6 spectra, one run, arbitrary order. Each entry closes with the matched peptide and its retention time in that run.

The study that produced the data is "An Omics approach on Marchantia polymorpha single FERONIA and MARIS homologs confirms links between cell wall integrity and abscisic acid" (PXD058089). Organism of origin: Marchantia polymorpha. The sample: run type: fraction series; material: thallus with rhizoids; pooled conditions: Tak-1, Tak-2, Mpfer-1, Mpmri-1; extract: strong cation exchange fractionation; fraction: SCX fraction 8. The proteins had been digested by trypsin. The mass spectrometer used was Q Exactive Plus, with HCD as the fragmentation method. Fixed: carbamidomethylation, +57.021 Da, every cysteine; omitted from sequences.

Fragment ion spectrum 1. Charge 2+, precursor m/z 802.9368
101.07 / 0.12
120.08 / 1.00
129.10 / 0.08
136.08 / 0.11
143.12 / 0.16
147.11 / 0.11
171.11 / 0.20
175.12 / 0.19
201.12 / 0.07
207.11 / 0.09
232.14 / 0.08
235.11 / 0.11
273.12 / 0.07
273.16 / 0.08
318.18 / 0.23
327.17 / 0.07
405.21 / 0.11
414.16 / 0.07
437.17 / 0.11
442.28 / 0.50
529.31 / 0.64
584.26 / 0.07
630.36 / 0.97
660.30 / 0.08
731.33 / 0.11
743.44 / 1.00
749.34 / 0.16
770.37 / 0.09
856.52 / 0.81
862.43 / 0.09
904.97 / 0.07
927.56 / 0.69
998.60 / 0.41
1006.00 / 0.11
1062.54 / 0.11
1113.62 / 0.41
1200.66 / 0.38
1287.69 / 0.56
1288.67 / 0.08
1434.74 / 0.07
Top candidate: GLFSSDAALLTSPLGR
ID confidence: high, 99%
Annotated peaks:
y1 +R	175.12
y2 +G	232.14
y4 +PL	442.28
y5 +S	529.31
y6 +T	630.36
y7 +L	743.44
y8 +L	856.52
y9 +A	927.56
y10 +A	998.60
y11 +D	1113.62
y12 +S	1200.66
y13 +S	1287.69
b2 +GL	171.11
b3 +F	318.18
b4 +S	405.21
b8	749.34
b9 +L	862.43
b7-H2O	660.30
b8-H2O	731.33
a2	143.12
int FS-CO	207.11
int FS	235.11
int FSSD	437.17
immonium F	120.08
Retention time: 89.5 min

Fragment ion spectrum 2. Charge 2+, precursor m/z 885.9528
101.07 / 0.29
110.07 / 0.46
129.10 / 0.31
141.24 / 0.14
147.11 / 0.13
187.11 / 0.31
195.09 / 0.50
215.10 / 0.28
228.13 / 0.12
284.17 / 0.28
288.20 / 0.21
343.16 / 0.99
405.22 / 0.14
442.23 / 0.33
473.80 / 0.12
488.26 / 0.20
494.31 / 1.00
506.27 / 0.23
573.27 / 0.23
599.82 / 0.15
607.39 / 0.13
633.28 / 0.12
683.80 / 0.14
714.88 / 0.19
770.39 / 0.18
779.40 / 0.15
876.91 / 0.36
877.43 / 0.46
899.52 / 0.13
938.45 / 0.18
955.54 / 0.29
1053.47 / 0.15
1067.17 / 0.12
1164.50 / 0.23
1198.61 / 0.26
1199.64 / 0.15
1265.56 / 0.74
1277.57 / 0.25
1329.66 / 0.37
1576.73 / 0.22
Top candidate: DVQVMNEGPGHIPLHK
ID confidence: high, 99%
Annotated peaks:
y1 +K	147.11
y2 +H	284.17
y4 +PL	494.31
y5 +I	607.39
y9	955.54
y11²⁺ +NE	599.82
y12 +M	1329.66
y13²⁺ +V	714.88
b2 +DV	215.10
b3 +Q	343.16
b4 +V	442.23
b5 +M	573.27
b11	1164.50
y1-H2O	129.10
y14-NH3²⁺	770.39
a2	187.11
int GH	195.09
int VQ	228.13
int PGHI	405.22
immonium Q	101.07
immonium H	110.07
Retention time: 57.1 min

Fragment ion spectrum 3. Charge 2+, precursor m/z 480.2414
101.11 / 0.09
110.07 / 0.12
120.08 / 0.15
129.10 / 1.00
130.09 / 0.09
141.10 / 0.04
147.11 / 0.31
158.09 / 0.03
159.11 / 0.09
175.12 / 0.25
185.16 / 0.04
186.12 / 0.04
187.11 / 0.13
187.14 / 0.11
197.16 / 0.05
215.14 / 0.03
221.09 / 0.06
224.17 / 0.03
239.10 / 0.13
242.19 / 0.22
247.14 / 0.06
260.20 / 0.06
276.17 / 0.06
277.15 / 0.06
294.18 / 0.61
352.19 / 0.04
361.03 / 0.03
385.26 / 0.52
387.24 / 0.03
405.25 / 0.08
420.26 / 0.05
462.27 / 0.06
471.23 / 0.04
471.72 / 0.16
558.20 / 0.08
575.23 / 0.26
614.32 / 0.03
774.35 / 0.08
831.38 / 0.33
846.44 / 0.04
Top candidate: KGCNDPIR
ID confidence: high, 99%
Annotated peaks:
y1 +R	175.12
y3 +PI	385.26
y5 +ND	614.32
y6 +C	774.35
y7 +G	831.38
b2 +KG	186.12
b5 +CND	575.23
y1-NH3	158.09
b5-NH3	558.20
a1	101.11
parent-NH3²⁺	471.72
Retention time: 7.3 min

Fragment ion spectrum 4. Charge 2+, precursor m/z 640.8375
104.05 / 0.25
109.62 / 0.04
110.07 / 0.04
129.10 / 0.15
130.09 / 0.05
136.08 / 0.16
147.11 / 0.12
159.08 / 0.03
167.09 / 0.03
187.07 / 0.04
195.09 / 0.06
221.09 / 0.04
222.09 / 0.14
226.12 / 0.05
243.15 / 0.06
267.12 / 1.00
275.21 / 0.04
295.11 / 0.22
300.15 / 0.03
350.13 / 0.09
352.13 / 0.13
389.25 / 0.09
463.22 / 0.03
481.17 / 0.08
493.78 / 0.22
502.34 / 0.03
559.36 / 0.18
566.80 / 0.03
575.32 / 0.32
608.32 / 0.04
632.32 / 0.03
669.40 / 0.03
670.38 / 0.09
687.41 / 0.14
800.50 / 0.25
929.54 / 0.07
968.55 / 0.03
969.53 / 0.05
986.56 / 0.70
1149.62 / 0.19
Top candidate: MYGELQGLNKK
ID confidence: high, 99%
Annotated peaks:
y1 +K	147.11
y2 +K	275.21
y3 +N	389.25
y4 +L	502.34
y5 +G	559.36
y6 +Q	687.41
y7 +L	800.50
y8 +E	929.54
y9 +G	986.56
y9²⁺	493.78
y10 +Y	1149.62
y10²⁺	575.32
b2 +MY	295.11
b3 +G	352.13
b4 +E	481.17
y1-H2O	129.10
y1-NH3	130.09
y6-NH3	670.38
y9-H2O	968.55
y9-NH3	969.53
y10-NH3²⁺	566.80
a2	267.12
parent-NH3²⁺	632.32
int GE-CO	159.08
int GE	187.07
int YG	221.09
int NK	243.15
int GEL	300.15
int YGE	350.13
int YGEL	463.22
immonium M	104.05
immonium Y	136.08
Retention time: 44.2 min

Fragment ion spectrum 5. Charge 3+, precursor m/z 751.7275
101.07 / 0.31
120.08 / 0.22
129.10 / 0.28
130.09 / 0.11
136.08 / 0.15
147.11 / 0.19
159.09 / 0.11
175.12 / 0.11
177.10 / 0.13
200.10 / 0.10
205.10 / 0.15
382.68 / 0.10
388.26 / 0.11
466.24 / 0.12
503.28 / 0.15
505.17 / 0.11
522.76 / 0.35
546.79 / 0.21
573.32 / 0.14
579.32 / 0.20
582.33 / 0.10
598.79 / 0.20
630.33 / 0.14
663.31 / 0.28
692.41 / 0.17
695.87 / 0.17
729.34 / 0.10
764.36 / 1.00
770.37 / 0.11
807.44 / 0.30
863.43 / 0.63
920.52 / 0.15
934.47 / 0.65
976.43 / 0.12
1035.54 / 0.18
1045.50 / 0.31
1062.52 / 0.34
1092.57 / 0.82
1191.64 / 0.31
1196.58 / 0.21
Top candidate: ITNHLLDLDGVQAVTCDQIK
ID confidence: fairly high, 90%
Annotated peaks:
y1 +K	147.11
y3 +QI	388.26
y4 +D	503.28
y5 +C	663.31
y6 +T	764.36
y6²⁺	382.68
y7 +V	863.43
y8 +A	934.47
y9 +Q	1062.52
b4	466.24
b5 +L	579.32
b6 +L	692.41
b7 +D	807.44
b8 +L	920.52
b9 +D	1035.54
b10 +G	1092.57
b10²⁺	546.79
b11 +V	1191.64
b13²⁺ +QA	695.87
y1-H2O	129.10
y1-NH3	130.09
y9-NH3	1045.50
y9-H2O²⁺	522.76
int QA	200.10
int TCDQ	505.17
immonium Q	101.07
Retention time: 81.8 min

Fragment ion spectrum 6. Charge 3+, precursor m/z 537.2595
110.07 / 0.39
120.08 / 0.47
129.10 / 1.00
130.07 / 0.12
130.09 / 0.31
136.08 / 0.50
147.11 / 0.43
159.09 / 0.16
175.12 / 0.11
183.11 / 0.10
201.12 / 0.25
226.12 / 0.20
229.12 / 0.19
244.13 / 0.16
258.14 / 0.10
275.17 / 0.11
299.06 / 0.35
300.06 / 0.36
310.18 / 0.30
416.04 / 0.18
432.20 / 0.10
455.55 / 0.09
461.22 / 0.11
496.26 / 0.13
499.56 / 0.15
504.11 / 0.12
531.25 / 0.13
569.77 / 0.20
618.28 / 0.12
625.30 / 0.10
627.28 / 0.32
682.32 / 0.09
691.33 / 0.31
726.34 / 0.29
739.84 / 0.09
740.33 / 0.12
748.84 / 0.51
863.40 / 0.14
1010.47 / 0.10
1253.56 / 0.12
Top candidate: IDKDGAFHTEWYK
ID confidence: high, 99%
Annotated peaks:
y1 +K	147.11
y2 +Y	310.18
y3 +W	496.26
y4 +E	625.30
y5 +T	726.34
y6 +H	863.40
y6²⁺	432.20
y7 +F	1010.47
y9²⁺ +GA	569.77
y10 +D	1253.56
y10²⁺	627.28
y11²⁺ +K	691.33
y11³⁺	461.22
y12²⁺ +D	748.84
y12³⁺	499.56
b2 +ID	229.12
y1-H2O	129.10
y1-NH3	130.09
y10-H2O²⁺	618.28
y11-H2O²⁺	682.32
y12-H2O²⁺	739.84
y12-NH3²⁺	740.33
a2	201.12
parent-H2O³⁺	531.25
int DK	244.13
immonium H	110.07
immonium F	120.08
immonium Y	136.08
immonium W	159.09
Retention time: 54.4 min